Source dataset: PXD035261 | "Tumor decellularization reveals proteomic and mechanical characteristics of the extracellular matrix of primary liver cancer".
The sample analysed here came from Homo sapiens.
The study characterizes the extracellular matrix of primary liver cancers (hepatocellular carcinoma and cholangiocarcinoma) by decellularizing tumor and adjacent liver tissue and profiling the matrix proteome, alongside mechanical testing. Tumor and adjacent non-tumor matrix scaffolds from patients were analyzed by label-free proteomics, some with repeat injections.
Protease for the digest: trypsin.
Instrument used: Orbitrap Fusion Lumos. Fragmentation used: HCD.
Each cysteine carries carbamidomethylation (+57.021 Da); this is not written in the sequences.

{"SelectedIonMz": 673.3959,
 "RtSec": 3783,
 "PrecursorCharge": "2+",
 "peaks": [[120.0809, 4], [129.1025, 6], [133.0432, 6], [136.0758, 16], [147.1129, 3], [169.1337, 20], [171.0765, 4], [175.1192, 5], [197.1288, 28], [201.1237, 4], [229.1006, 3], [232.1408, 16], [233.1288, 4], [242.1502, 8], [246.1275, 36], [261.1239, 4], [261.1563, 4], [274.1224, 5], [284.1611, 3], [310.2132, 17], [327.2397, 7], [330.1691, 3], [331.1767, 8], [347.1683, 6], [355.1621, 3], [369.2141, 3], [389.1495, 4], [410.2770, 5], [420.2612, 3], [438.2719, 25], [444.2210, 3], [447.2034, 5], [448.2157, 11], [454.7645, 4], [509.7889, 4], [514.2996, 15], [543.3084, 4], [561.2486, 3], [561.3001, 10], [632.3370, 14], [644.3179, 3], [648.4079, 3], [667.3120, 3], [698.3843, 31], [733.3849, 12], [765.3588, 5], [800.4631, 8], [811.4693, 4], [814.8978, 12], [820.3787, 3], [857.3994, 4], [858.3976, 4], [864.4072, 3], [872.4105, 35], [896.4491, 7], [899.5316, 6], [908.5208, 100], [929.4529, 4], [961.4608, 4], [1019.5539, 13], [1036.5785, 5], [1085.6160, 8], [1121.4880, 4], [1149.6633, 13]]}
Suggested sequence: PVLQPLPSPGVGGK - 0.99
Modifications: none | Chemical formula: C62H104N16O17 | Calculated mass: 1344.7765 Da | Error: +0.5 ppm | Bonds covered: 8 of 13 | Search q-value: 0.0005 | Protein: Collagen alpha-3(VI) chain (COL6A3, P12111) | Residues: 1218-1231 | Observed mass: 1344.777 Da | Cleavage: one end was not made by the enzyme
Peaks accounted for:
147.11,y1
261.16,y3
514.30,y6
698.38,y8
811.47,y9
908.52,y10
454.76,y10^2
1036.58,y11
1149.66,y12
197.13,b2
310.21,b3
438.27,b4
648.41,b6
129.10,y1-H2O
1019.55,y11-NH3
509.79,y11-H2O^2
420.26,b4-H2O
169.13,a2
410.28,a4
242.15,int LQ